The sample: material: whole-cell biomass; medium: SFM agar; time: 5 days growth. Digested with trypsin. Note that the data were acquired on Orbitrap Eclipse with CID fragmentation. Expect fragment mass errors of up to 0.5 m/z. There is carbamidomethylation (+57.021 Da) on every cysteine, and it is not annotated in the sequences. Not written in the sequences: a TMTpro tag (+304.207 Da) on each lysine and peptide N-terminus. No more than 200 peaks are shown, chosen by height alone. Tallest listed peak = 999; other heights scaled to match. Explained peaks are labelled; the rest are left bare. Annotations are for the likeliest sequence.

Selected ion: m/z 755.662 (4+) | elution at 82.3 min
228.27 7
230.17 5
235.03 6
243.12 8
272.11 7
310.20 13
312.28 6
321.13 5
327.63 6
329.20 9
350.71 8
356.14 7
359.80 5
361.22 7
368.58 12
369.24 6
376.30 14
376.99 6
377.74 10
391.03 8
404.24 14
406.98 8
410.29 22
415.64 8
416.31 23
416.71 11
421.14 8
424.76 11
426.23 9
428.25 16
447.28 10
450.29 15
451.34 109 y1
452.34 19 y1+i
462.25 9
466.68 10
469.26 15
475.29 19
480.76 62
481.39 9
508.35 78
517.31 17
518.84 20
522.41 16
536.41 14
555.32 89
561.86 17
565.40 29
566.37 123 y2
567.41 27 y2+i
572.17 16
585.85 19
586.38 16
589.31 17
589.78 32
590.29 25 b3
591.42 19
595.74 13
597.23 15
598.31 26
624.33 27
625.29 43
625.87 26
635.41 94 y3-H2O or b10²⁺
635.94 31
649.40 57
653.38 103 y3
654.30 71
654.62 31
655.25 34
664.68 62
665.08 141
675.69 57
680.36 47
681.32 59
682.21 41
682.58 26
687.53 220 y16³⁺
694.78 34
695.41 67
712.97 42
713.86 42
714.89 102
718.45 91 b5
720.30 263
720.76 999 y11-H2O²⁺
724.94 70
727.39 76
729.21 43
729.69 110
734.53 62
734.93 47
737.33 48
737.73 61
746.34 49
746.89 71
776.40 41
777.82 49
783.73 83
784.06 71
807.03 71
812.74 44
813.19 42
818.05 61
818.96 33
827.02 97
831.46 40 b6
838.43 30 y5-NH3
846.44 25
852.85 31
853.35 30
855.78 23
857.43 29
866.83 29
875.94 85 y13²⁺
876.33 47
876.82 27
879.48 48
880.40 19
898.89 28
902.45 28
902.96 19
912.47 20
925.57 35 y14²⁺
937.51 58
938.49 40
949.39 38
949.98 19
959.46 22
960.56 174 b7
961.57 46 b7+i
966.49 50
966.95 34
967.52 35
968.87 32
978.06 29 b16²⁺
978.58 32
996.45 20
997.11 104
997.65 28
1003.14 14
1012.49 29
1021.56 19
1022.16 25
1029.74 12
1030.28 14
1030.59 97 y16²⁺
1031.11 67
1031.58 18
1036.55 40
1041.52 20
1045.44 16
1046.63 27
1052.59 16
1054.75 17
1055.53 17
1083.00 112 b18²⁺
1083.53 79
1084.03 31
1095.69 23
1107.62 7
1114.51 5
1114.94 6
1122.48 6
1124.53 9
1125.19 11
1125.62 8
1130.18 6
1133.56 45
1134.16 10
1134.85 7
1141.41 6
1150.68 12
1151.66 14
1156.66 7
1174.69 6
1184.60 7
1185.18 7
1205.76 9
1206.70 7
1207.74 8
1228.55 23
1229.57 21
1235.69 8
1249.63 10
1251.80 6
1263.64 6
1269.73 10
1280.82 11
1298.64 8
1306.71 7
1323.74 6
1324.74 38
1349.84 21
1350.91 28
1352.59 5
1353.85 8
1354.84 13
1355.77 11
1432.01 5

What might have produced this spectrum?
* VADGALEPLVYEQAHGPLTTSDK, probability 0.99

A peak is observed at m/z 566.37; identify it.
That peak, m/z 566.37, is y2: the last 2 residues (DK), charge 1+.

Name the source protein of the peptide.
site-specific DNA-methyltransferase (adenine-specific) (KY5_6035, A0A291QHY2), residues 610 to 632.

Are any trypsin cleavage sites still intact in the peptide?
Missed sites: 0.